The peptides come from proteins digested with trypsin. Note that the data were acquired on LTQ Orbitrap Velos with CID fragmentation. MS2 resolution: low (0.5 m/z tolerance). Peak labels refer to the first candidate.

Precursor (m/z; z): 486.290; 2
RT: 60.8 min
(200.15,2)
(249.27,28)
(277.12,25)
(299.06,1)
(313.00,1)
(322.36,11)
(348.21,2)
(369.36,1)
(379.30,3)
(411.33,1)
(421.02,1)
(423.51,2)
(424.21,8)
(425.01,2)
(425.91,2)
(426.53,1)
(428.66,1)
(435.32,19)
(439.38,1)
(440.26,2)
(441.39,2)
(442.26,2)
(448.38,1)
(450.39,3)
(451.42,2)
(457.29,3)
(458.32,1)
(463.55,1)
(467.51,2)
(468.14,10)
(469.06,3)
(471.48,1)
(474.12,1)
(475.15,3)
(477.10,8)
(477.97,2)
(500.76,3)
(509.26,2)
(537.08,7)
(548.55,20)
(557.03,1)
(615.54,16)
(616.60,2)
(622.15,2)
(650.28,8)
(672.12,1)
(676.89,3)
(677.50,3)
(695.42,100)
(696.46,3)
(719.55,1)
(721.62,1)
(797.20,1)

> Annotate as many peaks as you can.
322.36 = y2 +FR, 435.32 = y3 +L, 548.55 = y4 +L, 695.42 = y5 +F, 277.12 = b2 +YL, 424.21 = b3 +F, 650.28 = b5 +LL, 677.50 = y5-H2O, 249.27 = a2, 509.26 = a4, 477.10 = prec-H2O^2, 696.46 = y5 isotope

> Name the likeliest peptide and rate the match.
#1 YLFLLFR (confidence 99%)

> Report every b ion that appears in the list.
b2, b3 and b5.

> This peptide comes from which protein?
Adenine DNA glycosylase (BN1723_007069, A0A0G4NJA3), residues 855 to 861 (not unique: other genes encoding it, 5).

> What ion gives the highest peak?
For m/z 695.42, the assignment is y5: the last 5 residues (FLLFR), charge 1+.

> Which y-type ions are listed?
y2, y3, y4 and y5.